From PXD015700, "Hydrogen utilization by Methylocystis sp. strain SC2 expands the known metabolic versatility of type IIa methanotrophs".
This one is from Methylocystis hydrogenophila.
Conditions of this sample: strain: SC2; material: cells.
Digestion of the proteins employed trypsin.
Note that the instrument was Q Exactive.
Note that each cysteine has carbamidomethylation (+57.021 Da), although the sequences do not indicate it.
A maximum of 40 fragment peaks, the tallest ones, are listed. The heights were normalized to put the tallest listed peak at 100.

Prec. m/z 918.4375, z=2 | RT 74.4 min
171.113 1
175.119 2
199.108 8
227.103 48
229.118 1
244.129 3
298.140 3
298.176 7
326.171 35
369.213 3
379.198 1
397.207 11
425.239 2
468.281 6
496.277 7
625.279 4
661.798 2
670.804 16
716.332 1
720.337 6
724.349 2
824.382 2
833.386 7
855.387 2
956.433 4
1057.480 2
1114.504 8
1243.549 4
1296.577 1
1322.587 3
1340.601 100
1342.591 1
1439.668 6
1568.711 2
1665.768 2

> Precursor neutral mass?
Evaluating 2 × (m/z − 1.00728) gives 1834.860 Da.

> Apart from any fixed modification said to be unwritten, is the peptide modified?
Modifications to report: none.

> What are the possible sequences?
VAPEVPEGTTMVSMTMR
Assignment confidence: very strong

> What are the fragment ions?
1340.601	y12
227.103	int PE
326.171	int PEV
670.804	y12++
397.207	b4
1114.504	y10
199.108	int PE-CO
833.386	y15++
496.277	b5
1439.668	y13
468.281	a5
720.337	y13++
1243.549	y11
956.433	y8
625.279	y5
298.140	int APE
1322.587	y12-H2O
369.213	a4
661.798	y12-H2O++
855.387	y7
724.349	y6
1057.480	y9
1568.711	y14
1665.768	y15
175.119	y1
824.382	y15-H2O++
229.118	int EV
171.113	b2
379.198	b4-H2O

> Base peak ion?
At m/z 1340.601: y12, corresponding to the last 12 residues (PEGTTMVSMTMR), charge 1+.

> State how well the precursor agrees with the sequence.
The calculated m/z equals 918.4386; accordingly, the error equals -1.2 ppm.